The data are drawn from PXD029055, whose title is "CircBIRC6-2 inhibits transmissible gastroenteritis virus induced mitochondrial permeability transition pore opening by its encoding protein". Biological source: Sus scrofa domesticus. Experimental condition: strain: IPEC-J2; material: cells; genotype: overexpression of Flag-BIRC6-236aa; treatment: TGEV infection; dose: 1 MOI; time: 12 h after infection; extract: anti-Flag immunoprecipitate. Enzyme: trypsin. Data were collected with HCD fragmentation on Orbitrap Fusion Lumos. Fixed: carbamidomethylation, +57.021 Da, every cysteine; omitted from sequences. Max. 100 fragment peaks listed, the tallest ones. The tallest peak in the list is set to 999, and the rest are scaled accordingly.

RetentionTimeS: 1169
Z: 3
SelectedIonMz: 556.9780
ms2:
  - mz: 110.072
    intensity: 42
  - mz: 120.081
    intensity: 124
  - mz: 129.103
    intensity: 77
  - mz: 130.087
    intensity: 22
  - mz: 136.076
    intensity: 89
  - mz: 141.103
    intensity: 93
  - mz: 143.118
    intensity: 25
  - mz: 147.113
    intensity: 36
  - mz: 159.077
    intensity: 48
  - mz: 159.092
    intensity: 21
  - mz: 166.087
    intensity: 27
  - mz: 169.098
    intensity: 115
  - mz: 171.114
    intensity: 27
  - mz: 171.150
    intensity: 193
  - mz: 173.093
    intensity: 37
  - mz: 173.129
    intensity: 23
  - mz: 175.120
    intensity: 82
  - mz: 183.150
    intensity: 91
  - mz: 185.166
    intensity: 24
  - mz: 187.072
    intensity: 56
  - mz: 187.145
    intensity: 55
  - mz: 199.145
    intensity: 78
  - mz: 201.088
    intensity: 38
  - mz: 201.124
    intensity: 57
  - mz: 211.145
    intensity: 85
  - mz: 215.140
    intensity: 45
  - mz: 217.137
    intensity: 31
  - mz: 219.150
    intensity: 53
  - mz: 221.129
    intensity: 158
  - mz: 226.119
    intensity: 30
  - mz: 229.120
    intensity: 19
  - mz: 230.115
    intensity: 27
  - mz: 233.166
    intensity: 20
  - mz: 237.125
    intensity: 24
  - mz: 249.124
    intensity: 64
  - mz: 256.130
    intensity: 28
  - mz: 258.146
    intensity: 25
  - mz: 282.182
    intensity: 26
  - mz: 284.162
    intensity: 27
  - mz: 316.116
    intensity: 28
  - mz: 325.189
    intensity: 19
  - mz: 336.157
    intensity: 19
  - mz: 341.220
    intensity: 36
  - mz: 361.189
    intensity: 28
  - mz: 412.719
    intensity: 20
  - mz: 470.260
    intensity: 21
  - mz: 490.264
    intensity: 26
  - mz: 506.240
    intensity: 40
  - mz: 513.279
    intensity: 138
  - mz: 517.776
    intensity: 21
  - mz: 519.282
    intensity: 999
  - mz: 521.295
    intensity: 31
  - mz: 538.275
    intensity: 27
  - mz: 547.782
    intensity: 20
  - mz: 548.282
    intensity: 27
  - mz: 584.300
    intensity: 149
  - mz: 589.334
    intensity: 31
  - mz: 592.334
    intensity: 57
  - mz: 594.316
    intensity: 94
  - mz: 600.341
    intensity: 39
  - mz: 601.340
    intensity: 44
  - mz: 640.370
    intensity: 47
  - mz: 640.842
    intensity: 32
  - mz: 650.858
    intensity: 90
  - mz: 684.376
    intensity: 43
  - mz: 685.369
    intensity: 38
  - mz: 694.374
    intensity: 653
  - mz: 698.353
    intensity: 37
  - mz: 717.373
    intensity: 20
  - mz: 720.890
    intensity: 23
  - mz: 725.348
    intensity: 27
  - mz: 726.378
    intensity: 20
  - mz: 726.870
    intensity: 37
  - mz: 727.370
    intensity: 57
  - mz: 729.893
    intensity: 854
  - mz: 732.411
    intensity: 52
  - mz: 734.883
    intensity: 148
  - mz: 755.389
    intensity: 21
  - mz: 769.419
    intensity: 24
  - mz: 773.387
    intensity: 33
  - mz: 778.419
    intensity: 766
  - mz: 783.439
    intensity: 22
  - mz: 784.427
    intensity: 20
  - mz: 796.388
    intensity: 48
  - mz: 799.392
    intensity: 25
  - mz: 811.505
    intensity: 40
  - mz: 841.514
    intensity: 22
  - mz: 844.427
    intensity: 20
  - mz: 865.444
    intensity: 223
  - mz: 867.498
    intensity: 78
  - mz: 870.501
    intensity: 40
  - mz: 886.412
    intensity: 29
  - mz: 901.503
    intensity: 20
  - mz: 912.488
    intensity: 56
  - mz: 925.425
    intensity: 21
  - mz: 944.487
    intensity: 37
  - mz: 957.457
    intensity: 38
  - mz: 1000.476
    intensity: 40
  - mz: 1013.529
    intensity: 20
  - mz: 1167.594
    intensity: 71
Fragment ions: y1 at 175.120, y4 at 506.240, y6 at 732.411, y8 at 944.487, y10^2 at 594.316, y11^2 at 650.858, y12^2 at 694.374, y13^2 at 729.893, y14^2 at 778.419, y14^3 at 519.282, b2 at 211.145, b3 at 282.182, y12-H2O^2 at 685.369, y13-H2O^2 at 720.890, y14-H2O^2 at 769.419, a2 at 183.150, int. PAS at 256.130
Candidates, best first: {"IPASLSRPDLLAMER": "99%"}
Calculated mass: 1667.9029 Da
Mass error: +5.6 ppm
Cleavages seen: 9 of 14
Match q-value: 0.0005
Neutral mass: 1667.912 Da
Residues the ladder does not order: S6-R7, P8-D9, A12-E14